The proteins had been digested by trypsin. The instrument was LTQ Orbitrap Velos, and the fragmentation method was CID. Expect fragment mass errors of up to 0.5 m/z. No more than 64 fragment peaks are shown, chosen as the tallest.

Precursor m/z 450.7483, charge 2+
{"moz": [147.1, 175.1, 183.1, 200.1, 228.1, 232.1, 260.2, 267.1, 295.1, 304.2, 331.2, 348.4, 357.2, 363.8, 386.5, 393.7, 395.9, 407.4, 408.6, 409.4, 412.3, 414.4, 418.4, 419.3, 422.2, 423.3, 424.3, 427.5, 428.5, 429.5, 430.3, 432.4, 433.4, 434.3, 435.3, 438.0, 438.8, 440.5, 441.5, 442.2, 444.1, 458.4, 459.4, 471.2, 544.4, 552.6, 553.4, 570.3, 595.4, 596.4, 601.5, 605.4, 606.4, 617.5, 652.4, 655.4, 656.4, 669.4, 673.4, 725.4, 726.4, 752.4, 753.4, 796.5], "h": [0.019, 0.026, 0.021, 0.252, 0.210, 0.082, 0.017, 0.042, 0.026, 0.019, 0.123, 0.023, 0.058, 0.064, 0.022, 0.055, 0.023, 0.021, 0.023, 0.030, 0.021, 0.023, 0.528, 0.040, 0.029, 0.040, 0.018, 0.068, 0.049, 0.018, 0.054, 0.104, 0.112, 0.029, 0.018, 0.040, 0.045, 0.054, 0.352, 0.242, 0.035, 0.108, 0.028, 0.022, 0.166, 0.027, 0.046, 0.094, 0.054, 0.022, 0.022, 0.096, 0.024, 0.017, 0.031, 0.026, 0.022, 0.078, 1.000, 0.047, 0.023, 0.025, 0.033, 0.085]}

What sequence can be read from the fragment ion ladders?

From precursor m/z 450.7483 and charge 2+, the neutral mass comes to 899.482 Da.

y ions read from the C-terminal end; the starting point is water plus a proton (19.018):
y1 175.1: +156.1 = R
y2 232.1: +57.0 = G
y3 331.2: +99.1 = V
y4 430.3: +99.1 = V
y5 544.4: +114.1 = N
y6 673.4: +129.0 = E
Beyond the last y ion, up to the whole peptide (MH+): 227.1 = maybe A + R, or K/Q + V, or L/I + N; order not shown

Beginning at a proton (1.007), read the b ions from the N-terminus:
b2 228.1: +227.1 = maybe A + R, or K/Q + V, or L/I + N; order not shown
b3 357.2: +129.1 = E
b4 471.2: +114.0 = N
b5 570.3: +99.1 = V
b6 669.4: +99.1 = V
b7 726.4: +57.0 = G
End of the b ladder to MH+ - H2O: 156.1 = R

From these steps alone: (227.1 Da)ENVVGR.

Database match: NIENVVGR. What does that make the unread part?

The gap of 227.1 is NI, calculated 227.127.
Peptide mass: 899.482 Da (calculated).

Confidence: confident, 99%
Peak annotations:
673.4: y6
441.5: precursor-H2O^2
200.1: a2
228.1: b2
544.4: y5
331.2: y3
570.3: b5
232.1: y2
669.4: b6
357.2: b3
430.3: y4
553.4: b5-NH3
652.4: b6-NH3
655.4: y6-H2O
175.1: y1
726.4: b7
471.2: b4
412.3: y4-H2O